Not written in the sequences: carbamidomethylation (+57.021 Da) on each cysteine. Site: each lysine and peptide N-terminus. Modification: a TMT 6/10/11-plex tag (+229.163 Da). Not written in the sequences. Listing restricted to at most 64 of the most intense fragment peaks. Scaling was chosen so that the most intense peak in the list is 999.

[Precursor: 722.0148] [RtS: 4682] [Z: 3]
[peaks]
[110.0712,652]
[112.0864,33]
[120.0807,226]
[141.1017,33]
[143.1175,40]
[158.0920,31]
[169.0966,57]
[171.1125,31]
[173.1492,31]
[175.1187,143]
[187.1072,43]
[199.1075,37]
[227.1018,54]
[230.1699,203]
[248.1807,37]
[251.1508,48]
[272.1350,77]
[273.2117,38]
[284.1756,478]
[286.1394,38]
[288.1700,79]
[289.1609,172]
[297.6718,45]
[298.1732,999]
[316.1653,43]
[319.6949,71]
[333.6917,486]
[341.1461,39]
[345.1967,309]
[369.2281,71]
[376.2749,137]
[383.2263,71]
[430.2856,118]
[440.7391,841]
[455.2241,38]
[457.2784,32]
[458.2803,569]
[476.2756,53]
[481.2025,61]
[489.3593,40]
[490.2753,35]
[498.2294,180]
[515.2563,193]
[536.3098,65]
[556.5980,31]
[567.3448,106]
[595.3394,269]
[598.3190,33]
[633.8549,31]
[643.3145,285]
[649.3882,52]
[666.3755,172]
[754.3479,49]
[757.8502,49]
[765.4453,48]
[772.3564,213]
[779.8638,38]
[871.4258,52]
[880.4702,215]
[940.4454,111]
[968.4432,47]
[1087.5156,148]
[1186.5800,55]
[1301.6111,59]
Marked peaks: 298.17 is b3^2, 440.74 is b6^2, 110.07 is H immonium, 458.28 is b2, 333.69 is b4^2, 345.20 is b1, 643.31 is y6, 595.34 is b3, 120.08 is F immonium, 880.47 is b6, 772.36 is y7, 230.17 is tag ion, 515.26 is y4, 498.23 is y4-17, 666.38 is b4, 289.16 is y2, 1087.52 is y10-98, 175.12 is y1, 430.29 is a2, 940.45 is y9-98, 567.34 is a3, 272.14 is y2-17, 383.23 is b5^2, 1301.61 is y12-98, 169.10 is int(AP), 1186.58 is y11-98, 227.10 is int(PE), 871.43 is y8, 754.35 is y7-18, 765.45 is b5, 251.15 is int(LH), 143.12 is int(AV-28), 341.15 is int(PEN), 286.14 is int(AVD), 199.11 is int(PE-28), 490.28 is b7^2, 141.10 is int(AP-28), 598.32 is b9-98^2, 112.09 is R-17 immonium, 171.11 is int(AV), 158.09 is y1-17
Peptide candidates: {"DLHAVDVFS(ph)VEGAPENR": 0.99}
Mods: phosphorylation on S9
Molecular formula: C88[13C]4H144N24[15N]O33P
Theoretical neutral mass: 2163.0201 Da
Error: +1.2 ppm
Bond coverage: 13 of 16
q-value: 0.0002
Species: Homo sapiens
Measured neutral mass: 2163.023 Da
Stretches of unproven order: F8-S9, G12-A13, P14-E15

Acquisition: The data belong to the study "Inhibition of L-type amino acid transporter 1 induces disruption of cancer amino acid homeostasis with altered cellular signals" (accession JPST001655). The specimen is from Homo sapiens. The sample: material: biliary tract cancer cells; strain: KKU-100; time: 15 min; extract: Fe(III)-IMAC phosphopeptide enrichment. The proteins had been digested by trypsin. The instrument was Q Exactive.